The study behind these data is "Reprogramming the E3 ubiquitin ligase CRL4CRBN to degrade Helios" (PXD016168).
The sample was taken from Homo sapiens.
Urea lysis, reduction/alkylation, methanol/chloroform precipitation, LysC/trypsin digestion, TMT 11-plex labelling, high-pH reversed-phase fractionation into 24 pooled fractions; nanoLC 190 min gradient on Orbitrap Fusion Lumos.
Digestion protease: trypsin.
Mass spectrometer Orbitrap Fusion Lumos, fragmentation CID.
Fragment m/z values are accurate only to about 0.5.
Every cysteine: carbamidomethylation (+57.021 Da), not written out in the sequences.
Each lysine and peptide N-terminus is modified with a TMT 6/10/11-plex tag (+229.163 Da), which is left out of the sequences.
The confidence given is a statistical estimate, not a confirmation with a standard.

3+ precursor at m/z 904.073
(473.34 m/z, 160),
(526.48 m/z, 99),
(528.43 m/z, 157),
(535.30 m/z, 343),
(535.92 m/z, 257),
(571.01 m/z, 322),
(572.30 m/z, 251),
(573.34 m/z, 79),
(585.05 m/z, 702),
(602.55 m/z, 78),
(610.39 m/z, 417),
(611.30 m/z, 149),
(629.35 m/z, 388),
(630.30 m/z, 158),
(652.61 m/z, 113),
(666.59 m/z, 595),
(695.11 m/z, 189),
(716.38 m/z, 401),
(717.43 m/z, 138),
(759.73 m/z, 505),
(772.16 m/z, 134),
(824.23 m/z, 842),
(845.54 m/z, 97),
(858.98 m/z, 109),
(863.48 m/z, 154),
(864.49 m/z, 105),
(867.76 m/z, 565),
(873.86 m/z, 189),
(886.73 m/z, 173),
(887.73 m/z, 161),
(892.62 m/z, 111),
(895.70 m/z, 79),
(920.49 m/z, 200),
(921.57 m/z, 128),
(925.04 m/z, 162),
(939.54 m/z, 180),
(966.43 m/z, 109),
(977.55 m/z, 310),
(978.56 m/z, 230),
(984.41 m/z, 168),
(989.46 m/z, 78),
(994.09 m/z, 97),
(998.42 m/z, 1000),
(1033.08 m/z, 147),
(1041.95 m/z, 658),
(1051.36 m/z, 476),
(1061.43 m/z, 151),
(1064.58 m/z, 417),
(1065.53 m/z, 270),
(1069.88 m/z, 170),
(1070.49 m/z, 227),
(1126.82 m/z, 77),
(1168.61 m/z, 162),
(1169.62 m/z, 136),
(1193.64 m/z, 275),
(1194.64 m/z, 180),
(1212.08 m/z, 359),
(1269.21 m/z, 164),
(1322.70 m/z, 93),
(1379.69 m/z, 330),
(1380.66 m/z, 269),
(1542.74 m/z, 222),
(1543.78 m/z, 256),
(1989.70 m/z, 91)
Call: QDHPSSMGVYGQ[Deamidated]ESGGFSGPGENR
Probability correct: 0.90
Modifications: deamidation on Q12
Calculated monoisotopic mass: 2709.1928 Da
Explained intensity: 75%
Backbone bonds with an ion: 14 of 23
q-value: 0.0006
Protein's organism: Homo sapiens
Order not shown by the fragments: Q1-D2, P4-G8, P20-R24
Annotation:
* 572.30 = y5
* 629.35 = y6
* 716.38 = y7
* 863.48 = y8
* 920.49 = y9
* 977.55 = y10
* 1064.58 = y11
* 1193.64 = y12
* 1322.70 = y13
* 1379.69 = y14
* 1542.74 = y15
* 772.16 = y15++
* 1051.36 = y21++
* 473.34 = b2
* 610.39 = b3
* 535.30 = b8++
* 1168.61 = b9
* 585.05 = b9++
* 666.59 = b10++
* 695.11 = b11++
* 759.73 = b12++
* 824.23 = b13++
* 867.76 = b14++
* 998.42 = b17++
* 1041.95 = b18++
* 1069.88 = b19++
* 845.54 = y8-H2O
* 573.34 = y5 M+1
* 611.30 = b3 M+1
* 630.30 = y6 M+1
* 717.43 = y7 M+1
* 921.57 = y9 M+1
* 978.56 = y10 M+1
* 1065.53 = y11 M+1
* 1169.62 = b9 M+1
* 1194.64 = y12 M+1
* 1380.66 = y14 M+1
* 1543.78 = y15 M+1